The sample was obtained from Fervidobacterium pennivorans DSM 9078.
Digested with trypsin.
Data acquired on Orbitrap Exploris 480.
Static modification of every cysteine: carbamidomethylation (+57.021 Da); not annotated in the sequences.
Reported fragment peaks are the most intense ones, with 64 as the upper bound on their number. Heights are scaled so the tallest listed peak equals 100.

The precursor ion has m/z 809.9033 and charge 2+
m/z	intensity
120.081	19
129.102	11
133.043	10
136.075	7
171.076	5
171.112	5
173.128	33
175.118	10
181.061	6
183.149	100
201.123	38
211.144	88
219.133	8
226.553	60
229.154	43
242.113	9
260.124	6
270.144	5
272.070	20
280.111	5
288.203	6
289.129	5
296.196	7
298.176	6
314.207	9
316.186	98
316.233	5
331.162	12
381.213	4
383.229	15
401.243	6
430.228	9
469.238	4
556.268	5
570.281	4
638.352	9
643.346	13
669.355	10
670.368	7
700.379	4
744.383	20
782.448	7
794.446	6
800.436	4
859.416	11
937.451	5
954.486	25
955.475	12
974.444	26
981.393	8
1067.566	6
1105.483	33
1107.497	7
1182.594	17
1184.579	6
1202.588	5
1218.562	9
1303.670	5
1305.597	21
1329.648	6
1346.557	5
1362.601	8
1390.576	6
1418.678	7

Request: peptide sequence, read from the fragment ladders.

For the precursor at m/z 809.9033 in charge state 2+, the neutral mass is 1617.792 Da.

y ions: C-terminus first, starting mass water plus a proton (19.018):
y1 175.118: +156.100 = R
y2 288.203: +113.085 = L/I
y(n) 643.346: +355.143 = a gap, left open
y(n) 744.383: +101.037 = T
y(n) 859.416: +115.033 = perhaps D
y(n) 974.444: +115.028 = D
y(n) 1105.483: +131.039 = M
y(n) 1218.562: +113.079 = L/I
y(n) 1305.597: +87.035 = S
y(n) 1418.678: +113.081 = L/I
Taking the last y ion from MH+ leaves 200.12 = a gap, perhaps L/I + S, or T + V

b ladder as read from the N-terminus, with a proton (1.007) as the base:
b2 201.123: +200.116 = a gap, perhaps L/I + S, or T + V
b3 314.207: +113.084 = L/I
b4 401.243: +87.036 = S

Sequence with mass gaps: <200.116>LSLMD<115.033>T<355.143>LR. Leu and Ile weigh the same, so both are written L.

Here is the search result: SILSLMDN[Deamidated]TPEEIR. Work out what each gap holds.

200.116 = SI (calculated 200.116)
115.033 = N[Deamidated] (calculated 115.027)
355.143 = PEE (calculated 355.138)
Total: 1617.792 Da calculated, 1617.792 Da from the precursor.

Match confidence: very high
Ions assigned: a2 173.128, y1 175.118, b2 201.123, y2 288.203, b3-H2O 296.196, b3 314.207, b4-H2O 383.229, b4 401.243, y5 643.346, y6 744.383, y7 859.416, y8 974.444, y9 1105.483, y10 1218.562, y11 1305.597, y12 1418.678